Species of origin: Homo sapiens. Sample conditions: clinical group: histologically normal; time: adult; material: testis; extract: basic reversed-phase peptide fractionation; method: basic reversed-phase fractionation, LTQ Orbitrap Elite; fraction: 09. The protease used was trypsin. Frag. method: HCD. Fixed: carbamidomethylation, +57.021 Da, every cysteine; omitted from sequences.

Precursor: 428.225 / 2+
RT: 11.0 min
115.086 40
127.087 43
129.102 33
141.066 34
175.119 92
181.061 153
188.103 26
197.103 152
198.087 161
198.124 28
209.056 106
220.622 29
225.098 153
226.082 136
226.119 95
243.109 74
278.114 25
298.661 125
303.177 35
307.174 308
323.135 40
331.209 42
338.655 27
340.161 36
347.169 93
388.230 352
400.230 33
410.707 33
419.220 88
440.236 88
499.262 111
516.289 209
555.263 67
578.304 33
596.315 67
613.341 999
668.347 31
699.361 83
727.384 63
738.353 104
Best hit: QNPQGGVR
Confidence: 99%
Monoisotopic mass: 854.4359 Da
Intensity explained: 68%
Backbone bonds with an ion: 6 of 7
Protein: Acrosin (ACR, P10323)
Residues: 35-42
Species: Homo sapiens
Neutral mass: 854.435 Da
Residues whose order the peaks leave open: G6-V7
Annotation:
y1: 175.119
internal PQ-28: 198.124
b2-18: 225.098
b2-17: 226.082
internal PQ: 226.119
b2: 243.109
y6-17^2: 298.661
y6^2: 307.174
b3-17: 323.135
y3: 331.209
b3: 340.161
y4: 388.230
precursor-18^2: 419.220
y5-17: 499.262
y5: 516.289
y6-17: 596.315
y6: 613.341
y7: 727.384